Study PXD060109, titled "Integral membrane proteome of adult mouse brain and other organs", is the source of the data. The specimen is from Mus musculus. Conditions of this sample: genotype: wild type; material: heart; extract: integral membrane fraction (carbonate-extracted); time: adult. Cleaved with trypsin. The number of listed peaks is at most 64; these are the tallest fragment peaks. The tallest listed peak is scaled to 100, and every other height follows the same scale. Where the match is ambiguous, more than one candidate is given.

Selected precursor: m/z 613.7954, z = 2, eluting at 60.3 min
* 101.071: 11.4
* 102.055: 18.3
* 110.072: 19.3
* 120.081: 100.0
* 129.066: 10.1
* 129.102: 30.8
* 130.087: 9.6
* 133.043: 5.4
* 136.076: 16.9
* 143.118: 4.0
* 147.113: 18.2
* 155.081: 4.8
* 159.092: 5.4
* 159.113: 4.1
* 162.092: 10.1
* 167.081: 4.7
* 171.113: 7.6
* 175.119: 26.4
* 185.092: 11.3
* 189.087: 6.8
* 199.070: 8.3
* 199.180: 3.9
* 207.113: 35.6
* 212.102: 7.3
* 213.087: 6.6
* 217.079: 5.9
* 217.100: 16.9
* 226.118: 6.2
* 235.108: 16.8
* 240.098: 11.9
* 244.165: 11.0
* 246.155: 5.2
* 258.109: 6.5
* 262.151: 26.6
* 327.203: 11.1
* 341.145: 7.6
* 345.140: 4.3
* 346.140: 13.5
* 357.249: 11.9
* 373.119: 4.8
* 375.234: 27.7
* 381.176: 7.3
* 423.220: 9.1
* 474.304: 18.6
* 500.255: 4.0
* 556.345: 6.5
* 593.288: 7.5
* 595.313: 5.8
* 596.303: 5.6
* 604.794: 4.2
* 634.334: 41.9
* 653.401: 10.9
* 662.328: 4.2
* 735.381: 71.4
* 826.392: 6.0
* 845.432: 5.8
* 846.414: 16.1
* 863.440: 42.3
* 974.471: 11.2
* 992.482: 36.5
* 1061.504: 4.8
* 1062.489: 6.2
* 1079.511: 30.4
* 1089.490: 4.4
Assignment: FSEQTC[Carbamidomethyl]VLSR (0.99)
PTMs: carbamidomethylation on C6; Formula: C51H83N15O18S; Theoretical neutral mass: 1225.5761 Da; Precursor mass error: +0.1 ppm; Share of listed intensity explained: 64%; From protein: Butyrophilin-like protein 9 (Btnl9, Q8BJE2); Location: 364-373; Organism: Mus musculus; Precursor neutral mass: 1225.576 Da; Order not fixed by the main ion series: none
Explained peaks: 101.071 (Q immonium), 102.055 (E immonium), 120.081 (F immonium), 133.043 (C(cam) immonium), 175.119 (y1), 207.113 (a2), 235.108 (b2), 240.098 (internal-EQ-18), 258.109 (internal-EQ), 262.151 (y2), 345.140 (internal-SEQ), 346.140 (b3-18), 375.234 (y3), 423.220 (y7-18^2), 474.304 (y4), 604.794 (precursor-18^2), 634.334 (y5), 735.381 (y6), 845.432 (y7-18), 846.414 (y7-17), 863.440 (y7), 974.471 (y8-18), 992.482 (y8), 1061.504 (y9-18), 1062.489 (y9-17), 1079.511 (y9)